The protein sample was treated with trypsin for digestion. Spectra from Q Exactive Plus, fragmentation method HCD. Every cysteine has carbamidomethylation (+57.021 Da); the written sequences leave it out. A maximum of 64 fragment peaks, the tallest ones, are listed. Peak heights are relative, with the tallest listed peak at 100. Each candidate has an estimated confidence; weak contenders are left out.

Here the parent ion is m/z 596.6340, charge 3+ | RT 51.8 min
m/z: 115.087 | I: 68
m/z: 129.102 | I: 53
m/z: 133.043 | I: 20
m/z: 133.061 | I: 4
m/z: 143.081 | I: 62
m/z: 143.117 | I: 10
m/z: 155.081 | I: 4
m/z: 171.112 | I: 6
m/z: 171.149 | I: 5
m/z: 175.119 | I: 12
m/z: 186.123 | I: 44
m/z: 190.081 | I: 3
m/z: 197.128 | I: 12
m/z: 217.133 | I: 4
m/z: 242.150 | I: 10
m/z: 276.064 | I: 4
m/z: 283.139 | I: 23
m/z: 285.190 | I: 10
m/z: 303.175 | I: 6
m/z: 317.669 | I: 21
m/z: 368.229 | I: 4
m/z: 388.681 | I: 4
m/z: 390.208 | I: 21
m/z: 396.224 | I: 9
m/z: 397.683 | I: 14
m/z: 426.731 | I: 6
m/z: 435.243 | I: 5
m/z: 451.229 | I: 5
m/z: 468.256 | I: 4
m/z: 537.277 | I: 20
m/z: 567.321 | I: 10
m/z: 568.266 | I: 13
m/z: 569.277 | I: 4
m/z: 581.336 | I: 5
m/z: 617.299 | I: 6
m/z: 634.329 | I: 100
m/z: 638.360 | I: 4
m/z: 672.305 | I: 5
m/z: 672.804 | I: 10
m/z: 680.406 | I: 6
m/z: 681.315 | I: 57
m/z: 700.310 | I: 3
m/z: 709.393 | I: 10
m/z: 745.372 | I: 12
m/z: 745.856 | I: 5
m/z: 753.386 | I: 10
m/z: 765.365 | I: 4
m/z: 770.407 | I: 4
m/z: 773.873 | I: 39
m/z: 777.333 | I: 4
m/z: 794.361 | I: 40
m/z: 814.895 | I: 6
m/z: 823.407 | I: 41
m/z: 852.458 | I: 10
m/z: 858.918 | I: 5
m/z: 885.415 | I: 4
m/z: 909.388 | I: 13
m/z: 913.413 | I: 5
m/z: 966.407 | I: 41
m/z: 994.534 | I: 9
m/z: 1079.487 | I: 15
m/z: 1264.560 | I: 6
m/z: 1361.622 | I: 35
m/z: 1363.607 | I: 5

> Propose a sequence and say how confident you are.
AAVGKPGQLGDCPFSQR
Assignment confidence: confident

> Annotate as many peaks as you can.
* 634.329 = y5
* 115.087 = a2
* 143.081 = b2
* 681.315 = y12(2+)
* 186.123 = internal GK
* 823.407 = y15(2+)
* 966.407 = y8
* 794.361 = y6
* 773.873 = y14(2+)
* 1361.622 = y12
* 283.139 = internal PGQ
* 390.208 = y3
* 317.669 = y5(2+)
* 537.277 = y4
* 133.043 = imm C(cam)
* 1079.487 = y9
* 397.683 = y6(2+)
* 909.388 = y7
* 175.119 = y1
* 143.117 = internal AV-28
* 709.393 = b8
* 242.150 = b3
* 285.190 = internal VGK
* 672.804 = y12-17(2+)
* 396.224 = internal PGQL
* 994.534 = b11
* 814.895 = y15-17(2+)
* 303.175 = y2
* 1264.560 = y11
* 617.299 = y5-17
* 171.112 = internal AV
* 858.918 = y16(2+)
* 672.305 = y12-18(2+)
* 581.336 = b7
* 155.081 = internal PG
* 276.064 = internal DC
* 777.333 = y6-17
* 765.365 = y14-17(2+)
* 388.681 = y6-18(2+)

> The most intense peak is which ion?
The ion y5 gives the peak at m/z 634.329; it corresponds to the last 5 residues (PFSQR), charge 1+.

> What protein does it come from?
GST N-terminal domain-containing protein (AXG93_2884s1010, A0A176WL13), residues 85 to 101.

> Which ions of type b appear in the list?
b2, b3, b7, b8 and b11.

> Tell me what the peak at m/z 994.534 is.
m/z 994.534 is due to b11, that is, the first 11 residues (AAVGKPGQLGD), charge 1+.